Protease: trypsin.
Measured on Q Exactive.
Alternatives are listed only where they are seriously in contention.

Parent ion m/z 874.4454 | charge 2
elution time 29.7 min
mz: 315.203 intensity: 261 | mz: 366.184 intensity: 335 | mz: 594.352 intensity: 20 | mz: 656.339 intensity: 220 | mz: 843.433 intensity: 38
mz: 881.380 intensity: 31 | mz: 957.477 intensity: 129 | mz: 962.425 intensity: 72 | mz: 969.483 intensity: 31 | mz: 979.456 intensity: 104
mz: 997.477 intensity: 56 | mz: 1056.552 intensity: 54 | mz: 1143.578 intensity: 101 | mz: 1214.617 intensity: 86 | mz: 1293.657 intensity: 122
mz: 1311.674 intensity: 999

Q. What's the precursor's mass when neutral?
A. The expression (m/z − 1.00728) × 2 evaluates to 1746.876 Da.

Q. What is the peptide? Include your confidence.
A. FFAAPASVNNNNSVPAK
Probability correct: 0.99

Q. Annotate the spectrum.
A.
ion	m/z
y13	1311.67
b3	366.18
y3	315.20
y13²⁺	656.34
y9	957.48
y13-H2O	1293.66
y11	1143.58
y12	1214.62
y10	1056.55
y8	843.43